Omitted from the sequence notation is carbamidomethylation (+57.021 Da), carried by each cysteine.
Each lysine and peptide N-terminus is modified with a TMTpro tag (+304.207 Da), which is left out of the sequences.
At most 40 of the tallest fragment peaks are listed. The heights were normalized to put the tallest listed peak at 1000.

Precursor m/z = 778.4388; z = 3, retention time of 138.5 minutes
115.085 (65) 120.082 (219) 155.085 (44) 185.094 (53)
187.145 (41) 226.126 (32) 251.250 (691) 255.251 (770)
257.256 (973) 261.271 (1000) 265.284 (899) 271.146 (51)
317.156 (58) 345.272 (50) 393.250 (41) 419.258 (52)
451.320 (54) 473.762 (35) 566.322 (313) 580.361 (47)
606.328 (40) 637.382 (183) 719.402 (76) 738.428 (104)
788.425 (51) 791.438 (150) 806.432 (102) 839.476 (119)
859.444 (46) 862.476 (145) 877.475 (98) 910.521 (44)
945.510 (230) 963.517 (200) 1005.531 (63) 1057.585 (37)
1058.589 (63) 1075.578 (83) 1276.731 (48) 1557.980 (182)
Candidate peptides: {"NFPQATLVTFATTGEK": 0.99}
Modifications: only the fixed ones
Elemental formula: C94[13C]14H171N21[15N]4O31
Theoretical neutral mass: 2332.2924 Da
Precursor error: +0.9 ppm
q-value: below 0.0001
Observed mass: 2332.295 Da
Annotated peaks: 566.322 b2, 945.510 b6-H2O, 120.082 immonium F, 963.517 b6, 637.382 y3, 791.438 b4, 862.476 b5, 839.476 y5, 738.428 y4, 1058.589 b7-H2O, 451.320 y1, 419.258 b1, 1276.731 b9, 580.361 y2, 910.521 y6, 1057.585 y7

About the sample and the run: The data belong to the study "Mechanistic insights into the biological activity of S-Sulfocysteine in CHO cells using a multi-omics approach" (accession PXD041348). This one is from Cricetulus griseus. Sample details: run type: fraction series; strain: CHO-K1 GS; material: cells; extract: tryptic peptides, high pH reversed-phase fraction; fraction: fraction 4. Protein digestion was performed with trypsin. Data were collected on timsTOF Pro.